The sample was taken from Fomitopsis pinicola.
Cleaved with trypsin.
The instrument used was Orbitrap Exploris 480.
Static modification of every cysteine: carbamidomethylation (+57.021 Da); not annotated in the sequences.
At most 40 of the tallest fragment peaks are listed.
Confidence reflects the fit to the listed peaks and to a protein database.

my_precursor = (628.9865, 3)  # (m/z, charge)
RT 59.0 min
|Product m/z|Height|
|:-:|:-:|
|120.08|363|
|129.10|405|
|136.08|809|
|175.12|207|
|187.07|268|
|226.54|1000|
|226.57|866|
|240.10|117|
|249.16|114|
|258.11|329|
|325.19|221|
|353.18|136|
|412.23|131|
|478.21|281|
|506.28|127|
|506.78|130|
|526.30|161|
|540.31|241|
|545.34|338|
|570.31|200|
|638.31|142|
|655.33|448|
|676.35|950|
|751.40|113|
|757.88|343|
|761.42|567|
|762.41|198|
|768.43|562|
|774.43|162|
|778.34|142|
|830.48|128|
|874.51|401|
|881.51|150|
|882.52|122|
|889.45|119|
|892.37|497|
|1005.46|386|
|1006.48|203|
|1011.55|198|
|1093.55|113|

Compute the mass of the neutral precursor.
Using (m/z − 1.00728) × 3, the mass is 1883.938 Da.

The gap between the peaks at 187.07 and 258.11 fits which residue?
Observed 71.04, residue mass 71.04, matched to alanine (A).

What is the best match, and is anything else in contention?
EGALYPDGAHITDLGTVR (confident)

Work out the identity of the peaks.
* 175.12 = y1 +R
* 545.34 = y5
* 761.42 = y7 +TD
* 874.51 = y8 +I
* 506.28 = y9²⁺ +H
* 570.31 = y11²⁺ +GA
* 676.35 = y13²⁺ +PD
* 757.88 = y14²⁺ +Y
* 187.07 = b2 +EG
* 258.11 = b3 +A
* 240.10 = b3-H2O
* 353.18 = b4-H2O
* 478.21 = int(PDGAH)
* 136.08 = immonium Y
* 506.78 = y9²⁺ 13C

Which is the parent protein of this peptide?
Clavaminate synthase-like protein (DAEQUDRAFT_722043, A0A165TH13, Daedalea quercina), residues 306 to 323.

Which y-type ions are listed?
y1, y5, y7, y8, y9, y11, y13 and y14.